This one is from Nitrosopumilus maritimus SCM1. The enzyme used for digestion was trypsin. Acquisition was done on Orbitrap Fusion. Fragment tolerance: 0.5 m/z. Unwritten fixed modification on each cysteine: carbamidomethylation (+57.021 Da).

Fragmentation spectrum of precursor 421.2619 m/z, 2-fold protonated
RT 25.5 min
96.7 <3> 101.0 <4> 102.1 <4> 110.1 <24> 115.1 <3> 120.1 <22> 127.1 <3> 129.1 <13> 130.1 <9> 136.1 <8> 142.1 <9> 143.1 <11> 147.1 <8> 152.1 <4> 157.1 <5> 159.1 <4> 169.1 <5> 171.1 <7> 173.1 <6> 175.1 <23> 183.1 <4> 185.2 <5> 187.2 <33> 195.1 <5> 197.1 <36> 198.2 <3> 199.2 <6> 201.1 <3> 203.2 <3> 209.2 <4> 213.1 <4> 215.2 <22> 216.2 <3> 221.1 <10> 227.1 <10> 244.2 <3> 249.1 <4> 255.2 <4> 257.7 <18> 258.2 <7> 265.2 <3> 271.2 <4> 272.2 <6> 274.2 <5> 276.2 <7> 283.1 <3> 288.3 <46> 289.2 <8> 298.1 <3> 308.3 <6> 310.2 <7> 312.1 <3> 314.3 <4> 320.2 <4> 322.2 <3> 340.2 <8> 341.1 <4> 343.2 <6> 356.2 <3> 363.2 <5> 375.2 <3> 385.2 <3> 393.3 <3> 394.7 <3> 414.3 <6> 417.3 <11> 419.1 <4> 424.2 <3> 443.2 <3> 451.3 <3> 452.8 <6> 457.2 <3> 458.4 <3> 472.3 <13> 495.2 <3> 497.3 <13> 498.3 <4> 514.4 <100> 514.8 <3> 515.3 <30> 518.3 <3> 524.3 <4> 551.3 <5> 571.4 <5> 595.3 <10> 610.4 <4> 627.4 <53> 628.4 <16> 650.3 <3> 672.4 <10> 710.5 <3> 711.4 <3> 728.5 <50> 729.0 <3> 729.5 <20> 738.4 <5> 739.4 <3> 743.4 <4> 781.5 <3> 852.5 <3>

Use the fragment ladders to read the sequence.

A neutral mass of 840.509 Da follows from the precursor at m/z 421.2619 with charge 2+.

y fragments, read from the C-terminus, starting with one water and one proton (19.018):
y1 175.1: +156.1 = R
y2 288.3: +113.2 = L/I
y3 417.3: +129.0 = E
y4 514.4: +97.1 = P
y5 627.4: +113.0 = L/I
y6 728.5: +101.1 = T
Last y ion to whole peptide (MH+): 113.0 = L/I

Matched peptide: ITLPEIR. Calculated mass: 840.507 Da. The ladders do not distinguish L from I.

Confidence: 0.99
Explained peaks: y1 (175.1) | a2 (187.2) | b2-H2O (197.1) | b2 (215.2) | y4++ (257.7) | y2-NH3 (271.2) | y2 (288.3) | b3-H2O (310.2) | y3 (417.3) | y4-NH3 (497.3) | y4-NH3 isotope (498.3) | y4 (514.4) | y5-NH3 (610.4) | y5 (627.4) | y5 isotope (628.4) | y6-H2O (710.5) | y6 (728.5)